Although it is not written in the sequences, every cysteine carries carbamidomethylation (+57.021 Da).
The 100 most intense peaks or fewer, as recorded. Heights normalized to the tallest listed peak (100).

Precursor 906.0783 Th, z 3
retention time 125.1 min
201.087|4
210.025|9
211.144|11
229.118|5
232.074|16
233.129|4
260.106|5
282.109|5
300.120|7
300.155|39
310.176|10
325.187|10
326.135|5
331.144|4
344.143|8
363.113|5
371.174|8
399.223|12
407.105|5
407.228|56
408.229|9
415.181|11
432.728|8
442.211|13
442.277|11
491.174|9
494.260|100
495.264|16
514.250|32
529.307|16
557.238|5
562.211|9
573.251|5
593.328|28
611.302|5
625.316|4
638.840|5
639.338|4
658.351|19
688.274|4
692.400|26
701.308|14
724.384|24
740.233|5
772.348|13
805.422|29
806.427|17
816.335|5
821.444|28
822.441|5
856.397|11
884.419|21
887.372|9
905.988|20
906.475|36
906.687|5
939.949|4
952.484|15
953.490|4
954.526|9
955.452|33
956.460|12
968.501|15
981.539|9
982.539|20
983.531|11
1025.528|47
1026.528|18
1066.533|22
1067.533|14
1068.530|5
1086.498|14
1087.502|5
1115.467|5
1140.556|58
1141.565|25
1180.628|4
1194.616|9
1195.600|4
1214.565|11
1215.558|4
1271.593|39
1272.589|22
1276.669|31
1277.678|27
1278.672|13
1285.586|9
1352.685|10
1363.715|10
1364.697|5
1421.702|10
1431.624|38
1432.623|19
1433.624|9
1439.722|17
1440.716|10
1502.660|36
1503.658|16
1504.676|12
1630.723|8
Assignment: VAEVDPICAMQACMDGFEVVSPYK
Estimated probability: 99%
PTMs: only the fixed ones | Elemental formula: C117H182N28O38S4 | Calculated mass: 2715.2053 Da | Matched intensity: 63% | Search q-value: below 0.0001 | Observed mass: 2715.213 Da | Order not fixed by the main ion series: V1-E3, Y23-K24
Fragment assignments:
y2 310.176
y3 407.228
y4 494.260
y5 593.328
y6 692.400
y7 821.444
y8 968.501
y9 1025.528
y10 1140.556
y11 1271.593
y12 1431.624
y13 1502.660
y14 1630.723
b3 300.155
b4 399.223
b5 514.250
b6 611.302
b7 724.384
b8 884.419
b9 955.452
b10 1086.498
b12 1285.586
int AE 201.087
int PI 211.144
int EV 229.118
int CA 232.074
int MQ 260.106
int EVD-H2O 326.135
int AMQ 331.144
int EVD 344.143
int CAM 363.113
int PIC 371.174
int CMD 407.105
int AEVD 415.181
int PICA 442.211
int CAMQ 491.174
int PICAM 573.251
int PICAMQ 701.308
y3+i 408.229
y4+i 495.264
y7+i 822.441
b9+i 956.460
y9+i 1026.528
b10+i 1087.502
y10+i 1141.565
y11+i 1272.589
y12+i 1432.623
y12+2i 1433.624
y13+i 1503.658

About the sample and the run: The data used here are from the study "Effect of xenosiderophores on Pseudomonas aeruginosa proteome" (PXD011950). Sample species: Pseudomonas aeruginosa PAO1. Cells lysed by sonication; protein precipitated with ammonium acetate in methanol, reduced, alkylated and digested with trypsin; nanoLC-MS/MS on an EASY-nLC 1000 with a Q Exactive Plus, label-free shotgun proteomics. Sample conditions: strain: PAO1; material: cell lysate; medium: iron-starvation medium. Peptides were produced with trypsin as the protease.